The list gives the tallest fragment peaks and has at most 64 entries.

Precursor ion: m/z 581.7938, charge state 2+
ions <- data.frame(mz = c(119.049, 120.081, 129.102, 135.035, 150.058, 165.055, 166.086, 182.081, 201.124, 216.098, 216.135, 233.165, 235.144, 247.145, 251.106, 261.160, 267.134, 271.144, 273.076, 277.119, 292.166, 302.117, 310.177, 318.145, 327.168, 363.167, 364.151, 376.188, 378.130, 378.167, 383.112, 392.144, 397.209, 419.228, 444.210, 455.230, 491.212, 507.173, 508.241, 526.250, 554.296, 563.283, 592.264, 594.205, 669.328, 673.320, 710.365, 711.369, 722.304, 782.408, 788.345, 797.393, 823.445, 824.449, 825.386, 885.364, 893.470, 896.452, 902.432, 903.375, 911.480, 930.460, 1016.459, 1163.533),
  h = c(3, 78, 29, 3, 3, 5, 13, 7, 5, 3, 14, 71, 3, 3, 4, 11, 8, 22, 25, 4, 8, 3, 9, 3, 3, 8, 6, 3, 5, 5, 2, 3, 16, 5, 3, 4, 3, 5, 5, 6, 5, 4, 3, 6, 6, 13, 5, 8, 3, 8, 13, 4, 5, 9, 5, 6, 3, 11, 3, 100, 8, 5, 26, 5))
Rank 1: YKYVDINTF
Probability correct: 0.99
PTMs: none | Chemical formula: C56H79N11O16 | Intensity explained: 25% | Bond coverage: 7 of 8 | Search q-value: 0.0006 | Taxon: Homo sapiens | Order not fixed by the main ion series: Y1-K2
Peak annotations:
120.081,Imm-F
166.086,y1
267.134,y2
292.166,b2
363.167,y3-H2O
364.151,y3-NH3
378.167,int. YVD
444.210,int. DINT
455.230,b3
554.296,b4
592.264,y5-NH3
669.328,b5
782.408,b6
896.452,b7
Likely also present: FLDDFESKY [z=2] - y1 182.081, b2 261.160, y2 310.177, b3 376.188, y3 397.209, b4 491.212, y4 526.250, y5 673.320, y6 788.345, y7 903.375, y8 1016.459

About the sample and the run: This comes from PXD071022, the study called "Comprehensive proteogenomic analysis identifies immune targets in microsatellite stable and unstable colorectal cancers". This one is from Homo sapiens. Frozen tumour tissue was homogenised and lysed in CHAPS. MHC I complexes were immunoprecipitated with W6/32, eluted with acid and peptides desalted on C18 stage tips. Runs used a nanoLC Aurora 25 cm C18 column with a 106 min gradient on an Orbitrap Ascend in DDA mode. Recorded for this sample: material: primary tumor tissue (colon); clinical group: colorectal adenocarcinoma; extract: HLA class I peptides (W6/32 immunoprecipitation). Was there a digestion step? No, the peptides were measured without protease treatment. The instrument in this experiment was Orbitrap Ascend.